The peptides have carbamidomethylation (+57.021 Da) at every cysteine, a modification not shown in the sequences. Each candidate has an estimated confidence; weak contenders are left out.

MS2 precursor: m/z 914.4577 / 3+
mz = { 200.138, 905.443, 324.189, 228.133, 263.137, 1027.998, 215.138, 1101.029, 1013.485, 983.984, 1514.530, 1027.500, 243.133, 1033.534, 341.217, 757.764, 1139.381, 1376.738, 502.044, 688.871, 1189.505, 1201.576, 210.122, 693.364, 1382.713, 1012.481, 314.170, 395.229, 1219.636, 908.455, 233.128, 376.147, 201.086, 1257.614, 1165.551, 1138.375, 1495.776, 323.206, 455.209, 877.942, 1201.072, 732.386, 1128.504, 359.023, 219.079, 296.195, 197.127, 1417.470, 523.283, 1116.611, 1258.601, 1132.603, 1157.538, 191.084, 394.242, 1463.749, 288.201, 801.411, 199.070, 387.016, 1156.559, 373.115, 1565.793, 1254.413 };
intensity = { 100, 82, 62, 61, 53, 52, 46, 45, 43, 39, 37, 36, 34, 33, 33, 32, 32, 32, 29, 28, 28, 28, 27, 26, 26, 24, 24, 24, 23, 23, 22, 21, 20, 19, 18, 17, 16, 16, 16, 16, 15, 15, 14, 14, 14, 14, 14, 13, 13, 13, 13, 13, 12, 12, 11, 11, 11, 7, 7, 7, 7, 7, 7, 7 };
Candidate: QVLAEFSPDCVLYSVKPDNQYIR
Estimated confidence: 99%
Modified residues: only the fixed ones; Molecular formula: C123H189N31O38S; Calculated mass: 2740.3531 Da; Error: -0.6 ppm; Bond coverage: 14 of 22; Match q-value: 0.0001; Protein: Cytidine deaminase (TRIADDRAFT_27098, B3RZD2); Residues: 115-137
Assigned peaks:
200.138 → a2
201.086 → int(AE)
210.122 → b2-H2O
228.133 → b2
288.201 → y2
314.170 → int(LAE)
323.206 → b3-H2O
324.189 → b3-NH3
341.217 → b3
373.115 → int(PDC)
394.242 → b4-H2O
395.229 → b4-NH3
523.283 → b5-H2O
693.364 → y5
877.942 → y14++
905.443 → y7
908.455 → precursor-H2O+++
983.984 → y16++
1027.500 → y17++
1027.998 → y17++ M+1
1033.534 → y8
1101.029 → y18++
1132.603 → y9
1165.551 → y19++
1201.072 → y20++
1201.576 → y20++ M+1
1219.636 → y10
1257.614 → y21++
1495.776 → y12

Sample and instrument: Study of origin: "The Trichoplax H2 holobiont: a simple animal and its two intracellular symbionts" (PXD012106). organism=Trichoplax sp. H2. Sample conditions: material: whole animals. Proteolysis was carried out with trypsin. Data were collected with HCD fragmentation on Q Exactive.